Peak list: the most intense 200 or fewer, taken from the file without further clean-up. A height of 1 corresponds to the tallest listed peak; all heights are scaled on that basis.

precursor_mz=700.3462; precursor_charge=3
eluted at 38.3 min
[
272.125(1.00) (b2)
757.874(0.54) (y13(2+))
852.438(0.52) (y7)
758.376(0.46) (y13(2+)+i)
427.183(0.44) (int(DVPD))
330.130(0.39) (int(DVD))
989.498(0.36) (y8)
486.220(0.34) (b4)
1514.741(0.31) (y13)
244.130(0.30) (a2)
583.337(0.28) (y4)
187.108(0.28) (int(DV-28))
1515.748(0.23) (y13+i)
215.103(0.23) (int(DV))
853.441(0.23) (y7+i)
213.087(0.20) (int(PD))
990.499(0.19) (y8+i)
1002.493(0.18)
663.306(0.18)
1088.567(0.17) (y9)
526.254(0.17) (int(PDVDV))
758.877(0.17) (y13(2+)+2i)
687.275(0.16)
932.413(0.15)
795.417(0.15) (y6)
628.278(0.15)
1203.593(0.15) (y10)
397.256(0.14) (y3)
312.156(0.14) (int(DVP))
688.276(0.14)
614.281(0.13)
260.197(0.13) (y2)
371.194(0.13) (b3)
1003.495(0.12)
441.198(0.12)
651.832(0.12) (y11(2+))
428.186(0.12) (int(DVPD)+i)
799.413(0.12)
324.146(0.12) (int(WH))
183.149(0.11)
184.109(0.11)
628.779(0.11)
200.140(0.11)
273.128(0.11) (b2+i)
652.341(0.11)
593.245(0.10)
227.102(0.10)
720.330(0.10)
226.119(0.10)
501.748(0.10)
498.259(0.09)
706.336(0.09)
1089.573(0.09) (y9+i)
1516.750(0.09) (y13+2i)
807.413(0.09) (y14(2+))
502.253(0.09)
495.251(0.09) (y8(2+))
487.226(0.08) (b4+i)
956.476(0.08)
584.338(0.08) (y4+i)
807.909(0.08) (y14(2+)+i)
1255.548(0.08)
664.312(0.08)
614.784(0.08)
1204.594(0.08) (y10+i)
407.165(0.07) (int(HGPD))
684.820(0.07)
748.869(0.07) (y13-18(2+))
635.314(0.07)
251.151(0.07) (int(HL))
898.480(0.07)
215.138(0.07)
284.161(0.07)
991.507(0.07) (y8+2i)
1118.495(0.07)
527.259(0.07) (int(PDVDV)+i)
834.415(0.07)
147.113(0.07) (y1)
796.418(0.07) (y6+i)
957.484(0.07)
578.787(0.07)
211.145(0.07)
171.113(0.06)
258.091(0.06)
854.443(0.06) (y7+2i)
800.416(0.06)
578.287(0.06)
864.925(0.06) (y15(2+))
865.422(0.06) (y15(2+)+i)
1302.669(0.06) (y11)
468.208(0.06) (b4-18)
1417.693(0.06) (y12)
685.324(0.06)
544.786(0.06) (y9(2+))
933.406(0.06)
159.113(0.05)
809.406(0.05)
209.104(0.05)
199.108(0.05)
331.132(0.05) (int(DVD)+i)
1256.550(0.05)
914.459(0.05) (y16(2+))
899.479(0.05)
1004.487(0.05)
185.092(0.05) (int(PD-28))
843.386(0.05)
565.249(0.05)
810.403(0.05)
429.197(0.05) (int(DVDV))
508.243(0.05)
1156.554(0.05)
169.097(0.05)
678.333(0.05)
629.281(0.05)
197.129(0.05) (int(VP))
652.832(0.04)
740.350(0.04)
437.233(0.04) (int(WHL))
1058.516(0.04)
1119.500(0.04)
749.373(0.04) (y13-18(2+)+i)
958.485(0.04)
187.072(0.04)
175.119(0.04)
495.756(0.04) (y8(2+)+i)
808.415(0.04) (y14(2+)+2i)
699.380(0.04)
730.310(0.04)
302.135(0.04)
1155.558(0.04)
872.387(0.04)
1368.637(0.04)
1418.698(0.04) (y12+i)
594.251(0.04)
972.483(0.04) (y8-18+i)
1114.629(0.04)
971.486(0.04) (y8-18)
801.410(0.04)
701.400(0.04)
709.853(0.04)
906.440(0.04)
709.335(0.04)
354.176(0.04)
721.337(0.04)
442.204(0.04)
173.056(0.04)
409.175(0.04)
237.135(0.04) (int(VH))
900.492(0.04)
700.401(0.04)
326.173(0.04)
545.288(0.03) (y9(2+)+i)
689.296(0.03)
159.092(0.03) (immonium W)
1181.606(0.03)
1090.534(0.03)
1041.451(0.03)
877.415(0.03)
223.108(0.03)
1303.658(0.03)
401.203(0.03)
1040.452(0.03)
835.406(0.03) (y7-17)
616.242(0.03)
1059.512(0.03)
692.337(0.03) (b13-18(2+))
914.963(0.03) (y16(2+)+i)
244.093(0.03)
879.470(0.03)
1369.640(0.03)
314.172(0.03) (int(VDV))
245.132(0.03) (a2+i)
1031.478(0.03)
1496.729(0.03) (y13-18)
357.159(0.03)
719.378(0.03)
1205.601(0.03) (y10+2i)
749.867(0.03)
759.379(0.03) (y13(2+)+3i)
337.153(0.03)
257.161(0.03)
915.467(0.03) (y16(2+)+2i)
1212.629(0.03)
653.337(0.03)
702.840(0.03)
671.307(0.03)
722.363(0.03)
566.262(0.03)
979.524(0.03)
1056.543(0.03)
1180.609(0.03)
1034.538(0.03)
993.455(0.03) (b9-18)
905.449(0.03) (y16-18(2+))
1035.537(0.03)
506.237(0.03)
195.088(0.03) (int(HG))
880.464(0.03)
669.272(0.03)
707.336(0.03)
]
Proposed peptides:
* (cam)-VDVDVPDVDVHGPDWHLK [0.70]
* anything else [0.30]

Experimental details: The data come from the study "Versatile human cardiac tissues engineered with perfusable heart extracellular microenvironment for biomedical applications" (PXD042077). organism=Sus scrofa domesticus. Sample conditions: material: decellularized heart extracellular matrix hydrogel. Peptides were generated by digestion with trypsin. For these measurements the instrument was Q Exactive HF and fragmentation was done by HCD.